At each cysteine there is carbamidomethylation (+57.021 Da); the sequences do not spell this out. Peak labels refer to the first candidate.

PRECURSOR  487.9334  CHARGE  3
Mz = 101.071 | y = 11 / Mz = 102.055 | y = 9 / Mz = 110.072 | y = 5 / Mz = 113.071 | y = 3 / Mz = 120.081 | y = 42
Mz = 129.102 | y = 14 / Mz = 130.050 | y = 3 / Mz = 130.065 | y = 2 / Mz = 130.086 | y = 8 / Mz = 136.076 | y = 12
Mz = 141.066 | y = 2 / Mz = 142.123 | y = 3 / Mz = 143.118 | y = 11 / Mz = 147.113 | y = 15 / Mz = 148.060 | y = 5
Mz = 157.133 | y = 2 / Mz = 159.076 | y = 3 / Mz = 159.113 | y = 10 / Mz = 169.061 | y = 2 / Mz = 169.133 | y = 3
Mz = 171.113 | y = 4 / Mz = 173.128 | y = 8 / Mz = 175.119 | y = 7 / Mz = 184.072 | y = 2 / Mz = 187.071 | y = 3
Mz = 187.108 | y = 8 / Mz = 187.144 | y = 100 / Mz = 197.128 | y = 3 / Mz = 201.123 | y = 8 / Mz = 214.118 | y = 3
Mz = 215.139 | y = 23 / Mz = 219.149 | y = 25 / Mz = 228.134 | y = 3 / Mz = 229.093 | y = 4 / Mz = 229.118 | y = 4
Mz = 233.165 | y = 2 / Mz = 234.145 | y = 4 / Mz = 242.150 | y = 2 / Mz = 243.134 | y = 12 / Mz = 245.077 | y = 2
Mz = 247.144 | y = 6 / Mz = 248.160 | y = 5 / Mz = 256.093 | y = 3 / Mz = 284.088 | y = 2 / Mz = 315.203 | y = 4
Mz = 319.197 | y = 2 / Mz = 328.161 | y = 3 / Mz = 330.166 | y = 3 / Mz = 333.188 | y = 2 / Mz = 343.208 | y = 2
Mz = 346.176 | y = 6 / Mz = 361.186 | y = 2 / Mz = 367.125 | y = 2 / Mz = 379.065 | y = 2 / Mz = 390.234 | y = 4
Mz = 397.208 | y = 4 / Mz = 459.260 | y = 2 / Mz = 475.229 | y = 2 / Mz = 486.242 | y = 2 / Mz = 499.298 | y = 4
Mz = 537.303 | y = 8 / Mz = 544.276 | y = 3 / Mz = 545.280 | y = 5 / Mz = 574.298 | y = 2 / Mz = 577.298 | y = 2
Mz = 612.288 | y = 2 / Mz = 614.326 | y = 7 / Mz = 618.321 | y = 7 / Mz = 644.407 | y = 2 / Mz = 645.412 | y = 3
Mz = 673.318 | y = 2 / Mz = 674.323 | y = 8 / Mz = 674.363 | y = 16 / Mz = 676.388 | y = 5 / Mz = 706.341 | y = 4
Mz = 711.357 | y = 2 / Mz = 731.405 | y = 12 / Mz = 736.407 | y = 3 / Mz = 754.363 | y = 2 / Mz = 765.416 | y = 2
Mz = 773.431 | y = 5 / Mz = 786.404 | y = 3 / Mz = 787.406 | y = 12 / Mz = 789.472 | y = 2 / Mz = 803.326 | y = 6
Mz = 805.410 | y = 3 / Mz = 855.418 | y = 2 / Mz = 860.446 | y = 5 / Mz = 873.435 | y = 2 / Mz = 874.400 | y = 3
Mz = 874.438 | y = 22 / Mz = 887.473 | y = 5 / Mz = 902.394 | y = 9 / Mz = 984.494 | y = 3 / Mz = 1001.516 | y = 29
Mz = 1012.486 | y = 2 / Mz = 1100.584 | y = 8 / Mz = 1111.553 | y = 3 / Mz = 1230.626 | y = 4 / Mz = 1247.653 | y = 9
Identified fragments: 147.113 = y1, 248.160 = y2, 319.197 = y3, 390.234 = y4, 537.303 = y5, 674.363 = y6, 773.431 = y7, 887.473 = y8, 1001.516 = y9, 1100.584 = y10, 1247.653 = y11, 215.139 = b2, 129.102 = y1-H2O, 130.086 = y1-NH3, 187.108 = y4-NH3^2+, 984.494 = y9-NH3, 1230.626 = y11-NH3, 197.128 = b2-H2O, 187.144 = a2, 214.118 = internal VN, 219.149 = internal FV-CO, 229.093 = internal NN, 247.144 = internal FV, 328.161 = internal VNN, 361.186 = internal FVN, 475.229 = internal FVNN, 110.072 = H immonium, 120.081 = F immonium
Proposed sequence: TIFVNNVHFAATK
Certainty: 0.99
Modifications: none
Intensity explained: 53%
Precursor neutral mass: 1460.778 Da
Residues the ladder does not order: T1-I2

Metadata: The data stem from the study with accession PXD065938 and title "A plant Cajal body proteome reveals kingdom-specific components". Taxonomy: Nicotiana benthamiana. Conditions of this sample: material: leaf; extract: streptavidin-enriched biotinylated proteins; treatment: biotin labelling; method: Q Exactive HF, top7; pooled peak list. The digesting enzyme was trypsin. Charge deconvolution was applied to those fragments whose charge was readable.